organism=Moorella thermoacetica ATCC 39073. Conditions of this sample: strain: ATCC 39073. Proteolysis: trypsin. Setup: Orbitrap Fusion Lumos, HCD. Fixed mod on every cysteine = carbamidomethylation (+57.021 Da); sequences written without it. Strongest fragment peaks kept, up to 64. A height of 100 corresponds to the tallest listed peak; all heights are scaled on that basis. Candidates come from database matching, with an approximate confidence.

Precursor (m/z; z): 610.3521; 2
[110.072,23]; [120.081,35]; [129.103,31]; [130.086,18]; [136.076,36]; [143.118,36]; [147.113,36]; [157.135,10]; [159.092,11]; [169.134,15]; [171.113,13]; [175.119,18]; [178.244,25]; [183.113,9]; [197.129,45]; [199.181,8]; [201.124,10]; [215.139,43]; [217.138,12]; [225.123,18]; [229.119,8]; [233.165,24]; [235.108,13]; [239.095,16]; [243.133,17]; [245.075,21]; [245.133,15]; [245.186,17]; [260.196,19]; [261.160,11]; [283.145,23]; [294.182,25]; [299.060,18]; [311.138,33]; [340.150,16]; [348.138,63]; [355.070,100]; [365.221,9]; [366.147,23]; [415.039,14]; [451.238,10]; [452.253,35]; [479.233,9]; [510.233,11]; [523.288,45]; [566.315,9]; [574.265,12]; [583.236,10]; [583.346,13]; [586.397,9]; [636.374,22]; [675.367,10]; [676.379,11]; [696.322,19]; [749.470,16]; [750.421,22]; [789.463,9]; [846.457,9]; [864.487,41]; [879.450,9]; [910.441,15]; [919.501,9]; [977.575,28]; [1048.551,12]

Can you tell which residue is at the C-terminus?
Lysine, i.e. K.

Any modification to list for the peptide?
No, nothing to report.

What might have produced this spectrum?
EIIDYVNLLK (prob. 99%)

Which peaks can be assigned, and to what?
129.103  y1-H2O
130.086  y1-NH3
136.076  imm Y
147.113  y1
215.139  a2
225.123  b2-H2O
243.133  b2
260.196  y2
586.397  y5
749.470  y6
846.457  y7-H2O
864.487  y7
977.575  y8

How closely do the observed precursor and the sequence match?
Compared with the calculated m/z (610.3503), the error amounts to +3.0 ppm.

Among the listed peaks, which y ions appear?
y1, y2, y5, y6, y7 and y8.

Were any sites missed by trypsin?
No missed cleavages.

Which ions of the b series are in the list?
b2.